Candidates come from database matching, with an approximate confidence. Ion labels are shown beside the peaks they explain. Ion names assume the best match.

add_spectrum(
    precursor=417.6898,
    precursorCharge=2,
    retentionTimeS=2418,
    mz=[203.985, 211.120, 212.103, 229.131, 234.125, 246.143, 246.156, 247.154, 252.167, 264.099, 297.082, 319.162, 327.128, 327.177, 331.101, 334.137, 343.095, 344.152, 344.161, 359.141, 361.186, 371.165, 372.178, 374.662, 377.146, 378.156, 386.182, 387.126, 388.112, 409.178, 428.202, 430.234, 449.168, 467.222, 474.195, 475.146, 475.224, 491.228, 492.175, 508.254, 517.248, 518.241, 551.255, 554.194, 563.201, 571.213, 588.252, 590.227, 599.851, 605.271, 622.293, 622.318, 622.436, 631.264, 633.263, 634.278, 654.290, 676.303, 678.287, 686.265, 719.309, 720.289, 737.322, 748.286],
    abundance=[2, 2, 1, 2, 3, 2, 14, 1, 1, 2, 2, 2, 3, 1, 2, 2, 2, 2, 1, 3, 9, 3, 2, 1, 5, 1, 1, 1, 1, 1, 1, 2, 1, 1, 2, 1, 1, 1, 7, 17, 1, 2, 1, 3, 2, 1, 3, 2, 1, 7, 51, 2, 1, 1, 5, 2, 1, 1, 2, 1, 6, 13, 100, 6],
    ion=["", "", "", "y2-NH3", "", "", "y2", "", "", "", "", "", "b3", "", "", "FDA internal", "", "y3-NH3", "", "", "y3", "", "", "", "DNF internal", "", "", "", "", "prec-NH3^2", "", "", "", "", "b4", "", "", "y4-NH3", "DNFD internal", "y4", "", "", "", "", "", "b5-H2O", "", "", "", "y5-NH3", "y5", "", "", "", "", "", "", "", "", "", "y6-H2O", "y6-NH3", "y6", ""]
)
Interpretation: PDNFDAR
P(correct): 99%
Elemental formula: C35H51N11O13; Error: -2.1 ppm; Share of listed intensity explained: 74%; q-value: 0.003; Source protein: Cathepsin B-like cysteine proteinase (EDS130_LOCUS18350, A0A814LY31); Position in protein: 86-92; Termini: one end was not made by the enzyme

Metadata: The sample was obtained from Adineta vaga. Enzyme: trypsin. The mass spectrometer used for acquisition was timsTOF Pro.